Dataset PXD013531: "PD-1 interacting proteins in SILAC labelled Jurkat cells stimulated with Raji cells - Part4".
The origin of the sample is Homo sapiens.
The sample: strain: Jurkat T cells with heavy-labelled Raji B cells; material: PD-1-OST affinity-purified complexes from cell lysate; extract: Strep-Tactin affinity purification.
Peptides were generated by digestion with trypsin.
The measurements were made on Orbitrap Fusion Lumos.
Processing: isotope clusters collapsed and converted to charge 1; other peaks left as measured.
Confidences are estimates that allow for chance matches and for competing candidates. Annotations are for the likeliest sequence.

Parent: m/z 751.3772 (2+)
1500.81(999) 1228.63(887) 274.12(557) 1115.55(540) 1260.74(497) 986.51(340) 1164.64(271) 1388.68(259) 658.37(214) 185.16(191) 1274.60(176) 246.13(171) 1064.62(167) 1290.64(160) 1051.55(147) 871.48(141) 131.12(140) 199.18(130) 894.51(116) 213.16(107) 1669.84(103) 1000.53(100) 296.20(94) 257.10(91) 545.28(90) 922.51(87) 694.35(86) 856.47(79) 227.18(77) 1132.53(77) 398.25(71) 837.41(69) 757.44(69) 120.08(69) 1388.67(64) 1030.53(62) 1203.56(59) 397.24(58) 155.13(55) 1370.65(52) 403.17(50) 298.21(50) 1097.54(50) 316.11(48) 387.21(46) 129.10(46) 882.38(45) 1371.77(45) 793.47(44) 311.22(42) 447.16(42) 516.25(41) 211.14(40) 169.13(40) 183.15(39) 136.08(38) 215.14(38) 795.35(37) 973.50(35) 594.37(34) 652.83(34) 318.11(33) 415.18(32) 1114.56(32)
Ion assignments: 155.13: y1, 311.22: y3, 398.25: y4, 545.28: y5, 658.37: y6, 757.44: y7, 871.48: y8, 986.51: y9, 1115.55: y10, 1228.63: y11, 1388.67: y12, 274.12: b2, 387.21: b3, 516.25: b4, 594.37: y6-64, 922.51: y9-64, 1051.55: y10-64, 1097.54: y10-18, 1164.64: y11-64, 1370.65: y12-18, 246.13: a2, 403.17: int. C[+57.0215]LE
Peptide call: IC[+57.0215]LEDNVLM[+15.9949]SGVK[+8.0142] (prob. 0.99)
Mods: carbamidomethylation on C2, oxidation on M9 and a heavy SILAC label on K13
Molecular formula: C56[13C]6H108N14[15N]2O22S2
Calculated mass: 1500.7408 Da
Error: -0.6 ppm
Share of listed intensity explained: 46%
Bonds covered: 11 of 12
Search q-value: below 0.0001
Protein match: Protein FAM3C (FAM3C, Q92520)
Position in protein: 85-97
Residues whose order the peaks leave open: G11-V12